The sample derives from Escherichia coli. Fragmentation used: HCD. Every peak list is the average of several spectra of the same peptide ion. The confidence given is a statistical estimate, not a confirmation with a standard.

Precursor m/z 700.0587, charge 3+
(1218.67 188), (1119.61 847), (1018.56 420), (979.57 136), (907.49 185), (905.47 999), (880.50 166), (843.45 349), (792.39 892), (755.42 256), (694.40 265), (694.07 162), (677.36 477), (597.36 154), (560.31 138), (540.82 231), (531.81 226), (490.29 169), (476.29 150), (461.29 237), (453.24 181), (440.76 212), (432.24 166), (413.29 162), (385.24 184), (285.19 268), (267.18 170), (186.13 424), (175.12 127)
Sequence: GKVKPNQQVTIIDSEGKTR
Assignment confidence: secure
Alternatives: none in contention
Mods: none
Calculated mass: 2097.1542 Da
Matched intensity: 88%
Protein match: Large ribosomal subunit assembly factor BipA (bipA, P0DTT0)
Location: 229-247
Explained peaks: 175.12: y1, 461.29: y4, 677.36: y6, 792.39: y7, 905.47: y8, 453.24: y8(2+), 1018.56: y9, 1119.61: y10, 560.31: y10(2+), 1218.67: y11, 843.45: y15(2+), 907.49: y16(2+), 186.13: b2, 285.19: b3, 413.29: b4, 880.50: b8, 440.76: b8(2+), 979.57: b9, 490.29: b9(2+), 540.82: b10(2+), 597.36: b11(2+), 267.18: b3-18, 432.24: b8-17(2+), 531.81: b10-18(2+)